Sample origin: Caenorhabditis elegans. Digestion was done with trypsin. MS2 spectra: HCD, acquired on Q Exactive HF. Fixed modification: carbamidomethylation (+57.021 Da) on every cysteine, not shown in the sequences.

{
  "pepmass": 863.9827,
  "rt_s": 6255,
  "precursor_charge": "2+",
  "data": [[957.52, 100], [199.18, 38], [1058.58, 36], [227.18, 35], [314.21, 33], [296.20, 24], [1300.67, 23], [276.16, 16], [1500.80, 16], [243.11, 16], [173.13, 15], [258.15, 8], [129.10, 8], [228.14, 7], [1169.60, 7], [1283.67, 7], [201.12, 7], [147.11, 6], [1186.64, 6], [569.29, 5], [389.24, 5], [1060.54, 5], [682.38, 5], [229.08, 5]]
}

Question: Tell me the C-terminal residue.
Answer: Residue: lysine (K).

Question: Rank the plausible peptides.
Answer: ILSLNQTPTEQLIEK
Confidence: 0.99

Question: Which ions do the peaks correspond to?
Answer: 147.11 -> y1, 276.16 -> y2, 389.24 -> y3, 957.52 -> y8, 1058.58 -> y9, 1186.64 -> y10, 1300.67 -> y11, 1500.80 -> y13, 227.18 -> b2, 314.21 -> b3, 129.10 -> y1-H2O, 258.15 -> y2-H2O, 1169.60 -> y10-NH3, 1283.67 -> y11-NH3, 296.20 -> b3-H2O, 199.18 -> a2, 173.13 -> internal LS-CO, 201.12 -> internal LS, 228.14 -> internal LN, 243.11 -> internal NQ, 569.29 -> internal PTEQL, 682.38 -> internal PTEQLI